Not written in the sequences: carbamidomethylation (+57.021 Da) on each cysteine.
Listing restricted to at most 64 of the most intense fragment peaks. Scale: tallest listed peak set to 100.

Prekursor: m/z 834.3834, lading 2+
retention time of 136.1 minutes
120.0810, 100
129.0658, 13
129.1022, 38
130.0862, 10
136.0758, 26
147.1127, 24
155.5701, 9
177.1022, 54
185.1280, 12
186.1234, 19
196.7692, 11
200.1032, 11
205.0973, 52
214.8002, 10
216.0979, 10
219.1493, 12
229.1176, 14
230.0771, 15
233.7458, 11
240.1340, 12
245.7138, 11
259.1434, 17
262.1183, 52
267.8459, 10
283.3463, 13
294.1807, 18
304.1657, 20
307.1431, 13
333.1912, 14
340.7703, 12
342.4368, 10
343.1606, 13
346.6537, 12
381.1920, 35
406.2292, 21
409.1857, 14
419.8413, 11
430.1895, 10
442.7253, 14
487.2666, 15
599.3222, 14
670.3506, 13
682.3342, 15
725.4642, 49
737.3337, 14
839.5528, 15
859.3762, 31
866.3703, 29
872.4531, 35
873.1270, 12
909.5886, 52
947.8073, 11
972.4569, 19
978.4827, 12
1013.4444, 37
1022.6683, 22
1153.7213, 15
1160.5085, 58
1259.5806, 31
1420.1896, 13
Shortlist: {"GFGFVFFEDTDSATK": 0.99}
Elemental formula: C78H106N16O25
Calculated monoisotopic mass: 1666.7515 Da
Mass error: +0.4 ppm
Bonds covered: 9 of 14
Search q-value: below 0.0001
From protein: RRM domain-containing protein (A0A8C4DCL0)
Taxon: Dicentrarchus labrax
Neutral mass: 1666.752 Da
Marked peaks:
- 120.0810: Imm-F
- 129.1022: y1-H2O
- 130.0862: y1-NH3
- 147.1127: y1
- 177.1022: a2
- 205.0973: b2
- 262.1183: b3
- 304.1657: int. GFV
- 381.1920: a4
- 406.2292: y4
- 409.1857: b4
- 737.3337: y7
- 866.3703: y8
- 1013.4444: y9
- 1160.5085: y10
- 1259.5806: y11

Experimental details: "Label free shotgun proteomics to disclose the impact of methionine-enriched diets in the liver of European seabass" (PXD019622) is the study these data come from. The sample was obtained from Dicentrarchus labrax. Sample conditions: material: liver; time: 85 days of feeding. The sample was digested using trypsin. These spectra were measured on Q Exactive.